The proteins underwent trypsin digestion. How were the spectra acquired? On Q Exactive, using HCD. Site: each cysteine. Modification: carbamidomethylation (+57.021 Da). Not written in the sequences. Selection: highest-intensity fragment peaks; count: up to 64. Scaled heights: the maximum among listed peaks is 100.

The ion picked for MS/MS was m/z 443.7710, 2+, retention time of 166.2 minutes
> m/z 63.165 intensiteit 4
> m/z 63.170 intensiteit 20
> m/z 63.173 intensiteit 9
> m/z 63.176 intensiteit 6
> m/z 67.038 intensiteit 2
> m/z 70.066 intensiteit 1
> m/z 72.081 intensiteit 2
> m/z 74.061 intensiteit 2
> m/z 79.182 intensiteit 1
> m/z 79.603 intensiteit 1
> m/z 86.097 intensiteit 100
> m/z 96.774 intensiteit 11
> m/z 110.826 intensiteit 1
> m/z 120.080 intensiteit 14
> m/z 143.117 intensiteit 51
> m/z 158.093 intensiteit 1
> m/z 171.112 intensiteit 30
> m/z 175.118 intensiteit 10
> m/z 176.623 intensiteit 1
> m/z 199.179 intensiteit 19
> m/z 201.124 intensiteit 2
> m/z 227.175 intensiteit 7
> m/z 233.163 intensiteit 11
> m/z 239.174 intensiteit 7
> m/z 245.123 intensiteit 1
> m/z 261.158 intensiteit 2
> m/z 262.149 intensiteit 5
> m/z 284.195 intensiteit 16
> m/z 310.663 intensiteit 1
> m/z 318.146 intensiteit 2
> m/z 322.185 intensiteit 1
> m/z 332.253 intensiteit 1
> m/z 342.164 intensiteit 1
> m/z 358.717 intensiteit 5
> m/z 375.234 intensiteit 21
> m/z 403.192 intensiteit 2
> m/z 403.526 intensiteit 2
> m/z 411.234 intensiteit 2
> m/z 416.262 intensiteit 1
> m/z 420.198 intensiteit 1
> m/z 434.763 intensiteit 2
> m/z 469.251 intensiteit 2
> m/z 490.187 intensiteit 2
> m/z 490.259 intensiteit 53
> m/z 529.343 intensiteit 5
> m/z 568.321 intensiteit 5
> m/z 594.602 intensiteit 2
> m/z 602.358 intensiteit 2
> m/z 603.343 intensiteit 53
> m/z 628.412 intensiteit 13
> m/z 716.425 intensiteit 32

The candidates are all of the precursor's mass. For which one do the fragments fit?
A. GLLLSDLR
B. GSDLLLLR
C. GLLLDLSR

C

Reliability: 99%
Labelled peaks:
86.097: imm(L/I)
143.117: a_2
158.093: y_1-17
171.112: b_2
175.118: y_1
199.179: LL-28 internal
201.124: LS internal
227.175: LL internal
245.123: y_2-17
262.149: y_2
284.195: b_3
358.717: y_6^2
375.234: y_3
434.763: parent-18^2
490.259: y_4
603.343: y_5
716.425: y_6